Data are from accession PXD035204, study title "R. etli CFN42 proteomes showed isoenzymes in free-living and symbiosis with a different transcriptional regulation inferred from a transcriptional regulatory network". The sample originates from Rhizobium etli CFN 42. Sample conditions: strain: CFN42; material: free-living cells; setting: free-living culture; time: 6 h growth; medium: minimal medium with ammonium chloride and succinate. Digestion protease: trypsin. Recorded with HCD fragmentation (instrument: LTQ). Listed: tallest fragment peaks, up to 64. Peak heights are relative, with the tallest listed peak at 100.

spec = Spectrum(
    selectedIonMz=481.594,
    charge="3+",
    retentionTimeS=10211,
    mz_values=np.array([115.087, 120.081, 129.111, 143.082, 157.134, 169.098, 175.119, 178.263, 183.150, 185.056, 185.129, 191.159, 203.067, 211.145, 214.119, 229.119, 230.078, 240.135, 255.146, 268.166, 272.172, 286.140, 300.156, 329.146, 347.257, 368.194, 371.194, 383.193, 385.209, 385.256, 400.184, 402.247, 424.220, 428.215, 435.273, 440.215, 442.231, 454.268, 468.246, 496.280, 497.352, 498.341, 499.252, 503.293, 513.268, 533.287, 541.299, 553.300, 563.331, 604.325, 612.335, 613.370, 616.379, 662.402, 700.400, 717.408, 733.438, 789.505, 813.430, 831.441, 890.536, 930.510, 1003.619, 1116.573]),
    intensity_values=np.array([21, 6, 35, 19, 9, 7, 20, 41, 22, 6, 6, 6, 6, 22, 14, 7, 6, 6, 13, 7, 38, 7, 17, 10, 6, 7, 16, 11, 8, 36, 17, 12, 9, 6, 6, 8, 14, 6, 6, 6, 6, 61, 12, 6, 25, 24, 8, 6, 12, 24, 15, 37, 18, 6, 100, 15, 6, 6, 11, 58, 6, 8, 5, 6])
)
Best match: AAALDAVMSDLLPR, confident, 99%
Calculated monoisotopic mass: 1441.7599 Da | Matched intensity: 62% | Backbone bonds with an ion: 12 of 13 | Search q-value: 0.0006 | Source protein: Ribose ABC transporter, substrate-binding protein (RHE_PD00087, Q8KIL5) | Taxon: Rhizobium etli | Residues whose order the peaks leave open: none
Peaks accounted for: 115.087 a2; 143.082 b2; 157.134 int(AL-CO); 175.119 y1; 183.150 int(LP-CO); 185.056 int(SD-H2O); 185.129 int(AL); 203.067 int(SD); 211.145 int(LP); 214.119 b3; 229.119 int(LD); 255.146 y2-NH3; 272.172 y2; 286.140 int(DAV); 300.156 int(ALD); 371.194 int(AALD); 385.256 y3; 424.220 b5-H2O; 442.231 b5; 498.341 y4; 513.268 b6; 612.335 b7; 613.370 y5; 700.400 y6; 813.430 y7-H2O; 831.441 y7; 930.510 y8; 1116.573 y10